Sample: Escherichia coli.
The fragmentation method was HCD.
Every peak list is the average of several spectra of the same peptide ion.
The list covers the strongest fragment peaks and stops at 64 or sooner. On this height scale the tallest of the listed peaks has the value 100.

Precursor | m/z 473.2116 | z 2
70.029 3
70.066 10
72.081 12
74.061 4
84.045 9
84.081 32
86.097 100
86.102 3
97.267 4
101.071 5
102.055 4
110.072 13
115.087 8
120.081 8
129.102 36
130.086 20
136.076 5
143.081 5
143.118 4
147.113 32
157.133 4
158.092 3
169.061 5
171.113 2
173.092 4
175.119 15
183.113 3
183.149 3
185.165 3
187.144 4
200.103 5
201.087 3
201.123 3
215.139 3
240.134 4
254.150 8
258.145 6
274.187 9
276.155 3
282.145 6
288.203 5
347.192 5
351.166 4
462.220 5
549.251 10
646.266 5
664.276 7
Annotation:
147.113 y1
276.155 y2
347.192 y3
462.220 y4
549.251 y5
664.276 y6
169.061 b2
282.145 b3
129.102 y1-H2O
130.086 y1-NH3
258.145 y2-H2O
646.266 y6-H2O
84.045 a1
254.150 a3
143.118 internal GL-CO
171.113 internal GL
173.092 internal AE-CO
201.087 internal AE
84.081 immonium K-NH3
86.097 immonium L/I
102.055 immonium E
Candidate: Q[Gln->pyro-Glu]GLDSDAEK
Est. probability: 0.99
Other candidates: none
Elemental formula: C38H60N10O18
Backbone bonds with an ion: 7 of 8